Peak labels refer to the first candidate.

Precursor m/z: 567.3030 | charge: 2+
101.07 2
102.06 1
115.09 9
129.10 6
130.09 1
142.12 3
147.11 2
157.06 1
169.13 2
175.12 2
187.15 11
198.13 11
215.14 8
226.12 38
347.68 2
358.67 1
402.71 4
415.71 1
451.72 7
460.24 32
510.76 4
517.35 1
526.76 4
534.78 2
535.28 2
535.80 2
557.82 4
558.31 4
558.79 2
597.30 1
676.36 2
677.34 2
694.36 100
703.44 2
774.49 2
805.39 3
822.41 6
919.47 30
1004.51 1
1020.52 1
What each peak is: y(5) at 597.30, y(6) at 694.36, y(6)^2 at 347.68, y(7) at 822.41, y(8) at 919.47, y(8)^2 at 460.24, y(9) at 1020.52, y(9)^2 at 510.76, b(2) at 215.14, y(7)-NH3 at 805.39, y(7)-H2O^2 at 402.71, y(8)-NH3^2 at 451.72, a(2) at 187.15, precursor-NH3^2 at 558.79, internal-PQ-CO at 198.13, internal-PQ at 226.12, imm(Q) at 101.07
Top hit: ITPQPSRYTA
Estimated probability: 99%
Other possibilities: none
Modified residues: none | Molecular formula: C50H80N14O16 | Calculated monoisotopic mass: 1132.5877 Da | Stretches of unproven order: S6-A10

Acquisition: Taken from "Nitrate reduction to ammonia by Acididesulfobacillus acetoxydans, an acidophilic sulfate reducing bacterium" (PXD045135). Sample species: Acididesulfobacillus acetoxydans. The sample: strain: DSM 29876; material: cells; medium: anoxic basal medium with glycerol and yeast extract; time: mid-exponential phase; treatment: sulfate as electron acceptor (20 mM sulfate). Digestion of the proteins employed trypsin. Measured on Orbitrap Exploris 480 (HCD).